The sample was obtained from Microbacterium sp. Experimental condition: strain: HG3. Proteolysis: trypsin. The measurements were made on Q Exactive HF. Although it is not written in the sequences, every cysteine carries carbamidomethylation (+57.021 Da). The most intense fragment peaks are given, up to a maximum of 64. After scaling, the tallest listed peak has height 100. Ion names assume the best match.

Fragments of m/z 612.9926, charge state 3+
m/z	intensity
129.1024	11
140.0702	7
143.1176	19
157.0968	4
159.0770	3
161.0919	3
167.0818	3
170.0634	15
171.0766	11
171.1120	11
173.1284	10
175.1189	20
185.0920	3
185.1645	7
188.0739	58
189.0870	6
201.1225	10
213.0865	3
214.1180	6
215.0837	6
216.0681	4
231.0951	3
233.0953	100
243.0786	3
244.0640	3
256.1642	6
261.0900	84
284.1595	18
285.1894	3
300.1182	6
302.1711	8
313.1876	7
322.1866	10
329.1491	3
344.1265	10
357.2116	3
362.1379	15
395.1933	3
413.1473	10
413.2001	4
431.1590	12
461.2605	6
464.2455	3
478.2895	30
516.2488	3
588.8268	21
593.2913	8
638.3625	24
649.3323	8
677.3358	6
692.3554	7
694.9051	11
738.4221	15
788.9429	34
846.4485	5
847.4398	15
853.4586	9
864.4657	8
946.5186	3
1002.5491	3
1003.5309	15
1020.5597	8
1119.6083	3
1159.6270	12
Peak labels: 175.12 (y1+ +R); 322.19 (y2+ +F); 478.29 (y3+ +R); 864.47 (y7+); 1020.56 (y9+ +GV); 588.83 (y11++ +GV); 638.36 (y12++ +V); 694.91 (y13++ +I); 738.42 (y14++ +S); 788.94 (y15++ +T); 853.46 (y16++ +E); 261.09 (b2+ +ME); 362.14 (b3+ +T); 461.26 (y3-NH3+); 677.34 (y5-NH3+); 846.45 (y7-H2O+); 847.44 (y7-NH3+); 946.52 (y8-NH3+); 1002.55 (y9-H2O+); 1003.53 (y9-NH3+); 1159.63 (y11-NH3+); 243.08 (b2-H2O+); 344.13 (b3-H2O+); 431.16 (b4-H2O+); 233.10 (a2+); 129.10 (internal VG-CO); 143.12 (internal GI-CO); 157.10 (internal VG); 161.09 (internal TS-CO); 171.08 (internal TS-H2O); 171.11 (internal GI); 173.13 (internal SI-CO); 189.09 (internal TS); 201.12 (internal SI); 213.09 (internal ET-H2O); 214.12 (internal GVG); 231.10 (internal ET); 256.16 (internal VGV); 284.16 (internal TSI-H2O); 302.17 (internal TSI); 313.19 (internal VGVG); 357.21 (internal SIVG)
Plausible peptides:
1. METSIVGVGVGITDRFR 99%
Mods: none | Elemental formula: C79H133N23O25S | Calculated monoisotopic mass: 1835.9564 Da | Mass error: -0.2 ppm | Share of listed intensity explained: 79% | Bond coverage: 11 of 16 | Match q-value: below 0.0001